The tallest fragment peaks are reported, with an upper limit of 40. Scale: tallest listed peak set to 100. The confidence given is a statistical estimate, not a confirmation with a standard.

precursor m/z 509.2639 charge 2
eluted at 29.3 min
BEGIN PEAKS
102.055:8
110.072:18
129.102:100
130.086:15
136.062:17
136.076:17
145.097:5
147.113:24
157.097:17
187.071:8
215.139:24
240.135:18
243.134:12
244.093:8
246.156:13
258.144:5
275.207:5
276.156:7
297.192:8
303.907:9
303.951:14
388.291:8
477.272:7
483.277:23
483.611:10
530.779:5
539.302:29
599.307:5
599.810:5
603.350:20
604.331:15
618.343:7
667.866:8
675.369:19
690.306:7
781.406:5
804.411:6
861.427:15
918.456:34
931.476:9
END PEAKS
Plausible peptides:
1) VGGEASAAVEK | near certain
Modifications: none
Formula: C42H72N12O17
Intensity explained: 47%
Bond coverage: 7 of 10
From protein: CDKN2AIP N-terminal-like protein (Cdkn2aipnl, Q9D211)
Position in protein: 2-12
Protein's organism: Mus musculus
Measured neutral mass: 1016.513 Da
Order not fixed by the main ion series: S6-V9
Fragment assignments: 129.102: a2; 918.456: y10; 147.113: y1; 675.369: y7; 157.097: b2; 604.331: y6; 861.427: y9; 130.086: y1-17; 187.071: int. GE; 102.055: immonium E; 244.093: int. GGE; 276.156: y2; 804.411: y8; 258.144: y2-18

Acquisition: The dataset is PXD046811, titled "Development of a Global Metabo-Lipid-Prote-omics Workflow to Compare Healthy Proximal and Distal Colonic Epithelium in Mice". Taxonomy: Mus musculus. Cleaved with trypsin. Spectra from Q Exactive HF-X, fragmentation method HCD.